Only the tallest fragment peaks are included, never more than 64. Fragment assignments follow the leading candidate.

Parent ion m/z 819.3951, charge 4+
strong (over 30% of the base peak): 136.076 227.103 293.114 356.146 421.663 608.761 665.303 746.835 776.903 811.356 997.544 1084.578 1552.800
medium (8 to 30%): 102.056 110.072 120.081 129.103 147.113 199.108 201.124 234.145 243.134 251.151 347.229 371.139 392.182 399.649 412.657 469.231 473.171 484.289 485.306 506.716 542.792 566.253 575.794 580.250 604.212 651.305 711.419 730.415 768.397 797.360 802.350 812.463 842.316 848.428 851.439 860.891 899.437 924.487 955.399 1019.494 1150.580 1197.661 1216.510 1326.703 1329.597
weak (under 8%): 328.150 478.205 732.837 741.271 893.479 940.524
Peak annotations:
147.113: y1
234.145: y2
347.229: y3
484.289: y4
711.419: y6
812.463: y7
940.524: y8
997.544: y9
1084.578: y10
542.792: y10++
1197.661: y11
1326.703: y12
1552.800: y14
776.903: y14++
129.103: y1-H2O
768.397: y14-NH3++
1150.580: y21-H2O++
356.146: internal PEE
392.182: internal YEV
469.231: internal PEEL
102.056: immonium E
110.072: immonium H
120.081: immonium F
136.076: immonium Y
Best hit: (+42.01)-MGEDMHTIGFGIYEVPEELSGQTNIHLSK, high
Modifications: acetylation on the N-terminus
Molecular formula: C143H220N36O48S2
Theoretical neutral mass: 3273.5322 Da
Precursor error: +5.8 ppm
From protein: Calpain-2 catalytic subunit (CAPN2, P17655)
Observed mass: 3273.551 Da
Residues the ladder does not order: M1-V15, P16-E17, N24-I25

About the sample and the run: Species sampled: Homo sapiens. The peptides come from proteins digested with trypsin. Fragmentation was carried out by HCD.